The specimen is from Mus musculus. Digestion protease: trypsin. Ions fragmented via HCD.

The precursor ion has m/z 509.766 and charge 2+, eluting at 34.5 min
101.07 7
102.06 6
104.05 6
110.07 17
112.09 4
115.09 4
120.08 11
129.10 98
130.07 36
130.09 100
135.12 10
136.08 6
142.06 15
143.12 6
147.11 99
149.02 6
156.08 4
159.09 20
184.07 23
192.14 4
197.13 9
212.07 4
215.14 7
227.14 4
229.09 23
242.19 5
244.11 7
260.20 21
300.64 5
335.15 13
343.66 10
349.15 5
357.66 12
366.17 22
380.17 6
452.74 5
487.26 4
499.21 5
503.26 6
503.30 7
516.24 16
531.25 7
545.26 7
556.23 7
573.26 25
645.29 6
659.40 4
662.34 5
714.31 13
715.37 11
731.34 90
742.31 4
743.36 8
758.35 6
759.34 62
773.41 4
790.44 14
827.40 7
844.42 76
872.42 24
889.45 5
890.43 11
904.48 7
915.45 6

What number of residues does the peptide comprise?
The peptide is 8 residues long.

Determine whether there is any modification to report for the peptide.
Yes; carbamidomethylation on the N-terminus.

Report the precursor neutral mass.
Neutral mass: 1017.517 Da; formula: (m/z − 1.00728) × 2.

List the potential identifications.
[+57.0215]-GNMRGWLK
Est. probability: 90%

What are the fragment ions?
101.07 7 ?
102.06 6 ?
104.05 6 immonium M
110.07 17 ?
112.09 4 immonium R-NH3
115.09 4 ?
120.08 11 ?
129.10 98 y1-H2O
130.07 36 ?
130.09 100 y1-NH3
135.12 10 ?
136.08 6 ?
142.06 15 ?
143.12 6 ?
147.11 99 y1
149.02 6 ?
156.08 4 ?
159.09 20 immonium W
184.07 23 ?
192.14 4 ?
197.13 9 ?
212.07 4 b2-NH3
215.14 7 ?
227.14 4 ?
229.09 23 b2
242.19 5 y2-H2O
244.11 7 internal GW
260.20 21 y2
300.64 5 ?
335.15 13 ?
343.66 10 ?
349.15 5 ?
357.66 12 ?
366.17 22 ?
380.17 6 b6 2+
452.74 5 y7 2+
487.26 4 ?
499.21 5 b4-NH3
503.26 6 ?
503.30 7 y4
516.24 16 b4
531.25 7 internal MRGW
545.26 7 a5
556.23 7 b5-NH3
573.26 25 b5
645.29 6 ?
659.40 4 y5
662.34 5 ?
714.31 13 ?
715.37 11 ?
731.34 90 a6
742.31 4 b6-NH3
743.36 8 ?
758.35 6 ?
759.34 62 b6
773.41 4 y6-NH3
790.44 14 y6
827.40 7 ?
844.42 76 a7
872.42 24 b7
889.45 5 ?
890.43 11 ?
904.48 7 y7
915.45 6 ?

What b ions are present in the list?
b2, b4, b5, b6 and b7.

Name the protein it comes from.
Cadherin-17 (Cdh17, Q9R100), residues 603 to 610.